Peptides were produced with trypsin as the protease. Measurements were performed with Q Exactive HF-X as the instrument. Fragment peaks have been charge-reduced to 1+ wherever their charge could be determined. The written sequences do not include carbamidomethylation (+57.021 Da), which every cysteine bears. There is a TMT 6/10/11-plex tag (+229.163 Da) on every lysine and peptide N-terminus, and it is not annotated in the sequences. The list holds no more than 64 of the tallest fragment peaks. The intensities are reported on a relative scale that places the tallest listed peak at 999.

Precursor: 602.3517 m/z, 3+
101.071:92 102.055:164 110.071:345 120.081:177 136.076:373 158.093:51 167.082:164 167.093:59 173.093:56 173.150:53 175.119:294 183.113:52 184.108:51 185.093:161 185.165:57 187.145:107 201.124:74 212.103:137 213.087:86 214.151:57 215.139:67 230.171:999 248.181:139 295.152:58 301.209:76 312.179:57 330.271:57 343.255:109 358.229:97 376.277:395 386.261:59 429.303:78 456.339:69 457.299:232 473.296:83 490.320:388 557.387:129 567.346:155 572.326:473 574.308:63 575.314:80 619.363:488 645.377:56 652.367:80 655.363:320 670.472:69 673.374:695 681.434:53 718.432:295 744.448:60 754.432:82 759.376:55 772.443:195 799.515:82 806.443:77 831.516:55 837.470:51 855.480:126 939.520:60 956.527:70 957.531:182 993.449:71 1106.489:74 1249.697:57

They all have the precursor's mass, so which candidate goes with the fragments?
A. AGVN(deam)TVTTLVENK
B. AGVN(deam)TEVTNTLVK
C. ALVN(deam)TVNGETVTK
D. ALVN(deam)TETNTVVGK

A, namely AGVN(deam)TVTTLVENK. Matching b and y ions: 11 for A, 6 for B, 2 for C and 2 for D.

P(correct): 0.99
Fragment matches: y1 +K (376.277), y2 +N (490.320), y3 +E (619.363), y4 +V (718.432), y5 +L (831.516), b1 +A (301.209), b2 +G (358.229), b3 +V (457.299), b4 +N(deam) (572.326), b5 +T (673.374), b6 +V (772.443), y2-NH3 (473.296), b5-H2O (655.363), b6-H2O (754.432), b7-H2O (855.480), b8-H2O (956.527), a3 (429.303), a5 (645.377), a6 (744.448), int(TV-H2O) (183.113), int(TL-CO) (187.145), int(TV) (201.124), int(TL) (215.139), imm. E (102.055), intact tag (230.171)